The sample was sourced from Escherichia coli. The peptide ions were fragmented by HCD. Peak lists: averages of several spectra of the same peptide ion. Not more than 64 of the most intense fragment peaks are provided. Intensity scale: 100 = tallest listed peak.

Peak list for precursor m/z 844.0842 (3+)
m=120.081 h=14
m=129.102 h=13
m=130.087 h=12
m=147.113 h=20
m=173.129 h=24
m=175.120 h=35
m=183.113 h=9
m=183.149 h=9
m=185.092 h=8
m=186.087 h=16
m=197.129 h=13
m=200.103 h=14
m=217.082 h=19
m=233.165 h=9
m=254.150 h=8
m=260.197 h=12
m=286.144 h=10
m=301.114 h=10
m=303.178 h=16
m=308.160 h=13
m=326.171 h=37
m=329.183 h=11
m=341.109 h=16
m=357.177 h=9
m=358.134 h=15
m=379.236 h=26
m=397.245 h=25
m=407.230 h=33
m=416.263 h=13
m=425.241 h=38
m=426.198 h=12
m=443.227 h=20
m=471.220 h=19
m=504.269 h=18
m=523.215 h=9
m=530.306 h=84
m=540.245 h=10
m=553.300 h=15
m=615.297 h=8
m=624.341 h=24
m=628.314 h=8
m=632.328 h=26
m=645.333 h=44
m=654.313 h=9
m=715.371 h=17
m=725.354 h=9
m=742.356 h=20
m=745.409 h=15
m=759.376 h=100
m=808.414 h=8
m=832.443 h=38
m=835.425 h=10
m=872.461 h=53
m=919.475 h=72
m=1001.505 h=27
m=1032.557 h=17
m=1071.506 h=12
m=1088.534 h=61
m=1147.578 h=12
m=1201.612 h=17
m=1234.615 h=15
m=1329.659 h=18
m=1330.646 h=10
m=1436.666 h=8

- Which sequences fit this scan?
  ANDGISLAQTTEGALSEINN(deam)NLQR
ID confidence: fairly high, 90%
Other contenders: ANDGISLAQTTEGALSEINNN(deam)LQR [very low, 5%]
The peaks do not settle the modification site.

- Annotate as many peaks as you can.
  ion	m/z
y1	175.120
b2	186.087
int(AQ)	200.103
int(SE)	217.082
int(DGI)	286.144
b3	301.114
y2	303.178
int(GALS)	329.183
b4-NH3	341.109
int(EIN)	357.177
b4	358.134
y3	416.263
a5	443.227
b5	471.220
y4	530.306
b6-H2O	540.245
y5-NH3	628.314
y5	645.333
b7-NH3	654.313
b8-NH3	725.354
y6	759.376
y7	872.461
y8	1001.505
y9-NH3	1071.506
y9	1088.534